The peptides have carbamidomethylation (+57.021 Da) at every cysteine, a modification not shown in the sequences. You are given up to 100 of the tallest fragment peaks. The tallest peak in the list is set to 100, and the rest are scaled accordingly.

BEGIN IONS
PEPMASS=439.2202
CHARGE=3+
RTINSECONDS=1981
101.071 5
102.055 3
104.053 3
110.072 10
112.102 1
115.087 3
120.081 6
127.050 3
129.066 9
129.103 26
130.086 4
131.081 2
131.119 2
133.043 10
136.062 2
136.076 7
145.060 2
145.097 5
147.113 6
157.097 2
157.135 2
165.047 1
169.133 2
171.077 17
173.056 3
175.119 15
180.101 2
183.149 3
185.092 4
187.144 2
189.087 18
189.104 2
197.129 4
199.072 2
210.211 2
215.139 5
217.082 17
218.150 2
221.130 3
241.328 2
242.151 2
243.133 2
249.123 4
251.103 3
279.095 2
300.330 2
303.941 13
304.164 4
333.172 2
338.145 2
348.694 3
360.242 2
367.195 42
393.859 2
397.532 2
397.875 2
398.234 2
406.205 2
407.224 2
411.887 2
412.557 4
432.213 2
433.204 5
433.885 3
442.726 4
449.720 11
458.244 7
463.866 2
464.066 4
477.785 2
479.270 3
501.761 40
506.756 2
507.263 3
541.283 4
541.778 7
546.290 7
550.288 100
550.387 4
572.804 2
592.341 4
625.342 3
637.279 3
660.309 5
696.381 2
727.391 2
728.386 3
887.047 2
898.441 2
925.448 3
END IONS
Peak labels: y9++ at 550.288; y9+++ at 367.195; y8++ at 501.761; a2 at 189.087; b2 at 217.082; y1 at 175.119; y7++ at 458.244; y9-NH3++ at 541.778; y5 at 660.309; immonium Q at 101.071; int(PS) at 185.092; y9-H2O++ at 541.283; b8++ at 442.726; y2 at 304.164; immonium M at 104.053; immonium E at 102.055; y7-NH3 at 898.441; int(PS-CO) at 157.097; b9++ at 506.756; b2-H2O at 199.072; y3 at 432.213
Peptide matches:
- TDPSVRPMQER	99%
Precursor mass error: +2.8 ppm
Explained intensity: 51%
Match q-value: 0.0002
Protein match: OCIA domain-containing protein 1 (Ociad1, Q9CRD0)
Observed mass: 1314.639 Da

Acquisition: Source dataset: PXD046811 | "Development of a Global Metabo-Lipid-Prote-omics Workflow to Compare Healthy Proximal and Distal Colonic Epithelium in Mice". Derived from Mus musculus. Sample details: genotype: wild type; health: healthy. Proteolysis: trypsin. The instrument was Q Exactive HF-X, and the fragmentation method was HCD.